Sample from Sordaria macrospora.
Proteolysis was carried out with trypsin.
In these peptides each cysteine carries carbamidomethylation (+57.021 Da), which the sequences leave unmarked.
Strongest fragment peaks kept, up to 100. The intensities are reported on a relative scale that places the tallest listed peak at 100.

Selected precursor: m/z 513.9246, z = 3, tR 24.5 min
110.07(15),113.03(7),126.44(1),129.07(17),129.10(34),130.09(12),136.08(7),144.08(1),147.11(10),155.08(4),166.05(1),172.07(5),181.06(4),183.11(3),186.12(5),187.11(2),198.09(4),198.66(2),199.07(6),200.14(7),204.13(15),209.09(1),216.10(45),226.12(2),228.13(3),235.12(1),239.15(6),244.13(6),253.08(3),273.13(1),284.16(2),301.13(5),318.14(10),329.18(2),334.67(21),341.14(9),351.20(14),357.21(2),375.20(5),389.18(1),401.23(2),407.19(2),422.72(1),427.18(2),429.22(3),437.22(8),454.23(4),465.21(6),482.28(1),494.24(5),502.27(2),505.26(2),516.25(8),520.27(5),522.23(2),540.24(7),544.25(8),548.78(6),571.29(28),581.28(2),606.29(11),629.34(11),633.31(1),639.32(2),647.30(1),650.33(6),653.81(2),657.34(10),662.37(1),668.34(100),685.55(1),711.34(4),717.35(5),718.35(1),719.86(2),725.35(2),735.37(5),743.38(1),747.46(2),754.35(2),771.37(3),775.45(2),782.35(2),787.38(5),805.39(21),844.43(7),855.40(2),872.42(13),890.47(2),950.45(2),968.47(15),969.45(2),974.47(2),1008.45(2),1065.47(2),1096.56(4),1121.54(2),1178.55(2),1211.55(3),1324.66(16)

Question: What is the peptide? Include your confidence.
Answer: TNLDKYHPGYFGK
Confidence in the match: high

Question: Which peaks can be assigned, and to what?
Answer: imm H (110.07); y(1)-H2O (129.10); y(1)-NH3 (130.09); imm Y (136.08); y(1) (147.11); int PG (155.08); y(2)-H2O (186.12); y(2)-NH3 (187.11); b(2)-H2O (198.09); b(2)-NH3 (199.07); int NL-CO (200.14); y(2) (204.13); b(2) (216.10); int NL (228.13); int HP (235.12); int DK (244.13); int YH-CO (273.13); int YH (301.13); int PGY (318.14); b(3) (329.18); y(6) 2+ (334.67); y(3) (351.20); int LDK (357.21); int DKY (407.19); b(4)-NH3 (427.18); int KYH (429.22); int LDKY (520.27); int PGYFG (522.23); int DKYH (544.25); y(9) 2+ (548.78); y(5) (571.29); y(10) 2+ (606.29); y(6) (668.34); y(12)-NH3 2+ (711.34); b(6)-H2O (717.35); b(6)-NH3 (718.35); y(12) 2+ (719.86); b(6) (735.37); y(7) (805.39); a(7) (844.43); b(7)-NH3 (855.40); b(7) (872.42); y(8) (968.47); y(9) (1096.56); y(11) (1324.66)